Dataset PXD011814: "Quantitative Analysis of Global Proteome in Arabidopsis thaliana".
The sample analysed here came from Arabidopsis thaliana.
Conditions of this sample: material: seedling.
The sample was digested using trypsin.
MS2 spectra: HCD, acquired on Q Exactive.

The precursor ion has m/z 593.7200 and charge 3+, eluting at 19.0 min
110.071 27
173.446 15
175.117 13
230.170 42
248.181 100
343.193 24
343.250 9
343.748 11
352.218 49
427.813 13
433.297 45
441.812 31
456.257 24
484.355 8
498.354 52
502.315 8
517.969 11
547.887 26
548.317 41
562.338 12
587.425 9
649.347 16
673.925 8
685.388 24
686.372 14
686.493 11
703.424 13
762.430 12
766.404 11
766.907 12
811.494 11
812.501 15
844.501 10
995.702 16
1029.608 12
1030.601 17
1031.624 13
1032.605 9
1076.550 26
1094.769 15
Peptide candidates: {"[TMT6plex]-K[TMT6plex]VPVLVHN[Deamidated]GK[TMT6plex]": "high, 99%"}
Modifications: a TMT 6/10/11-plex tag on the N-terminus, a TMT 6/10/11-plex tag on K1, deamidation on N8 and a TMT 6/10/11-plex tag on K10
Elemental formula: C74[13C]12H146N17[15N]3O19
Calculated mass: 1778.1387 Da
Error: -0.3 ppm
Explained intensity: 46%
Backbone bonds with an ion: 7 of 9
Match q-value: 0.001
Neutral mass: 1778.138 Da
Residues the ladder does not order: P3-V4, G9-K10
Explained peaks: b5++ (498.354), y2 (433.297), cleaved tag (230.170), y3 (548.317), b4++ (441.812), Imm-H (110.071), b6++ (547.887), y4 (685.388), y4++ (343.193), b5 (995.702), b6 (1094.769), b2 (686.493), b2++ (343.748), b1 (587.425), b8++ (673.925)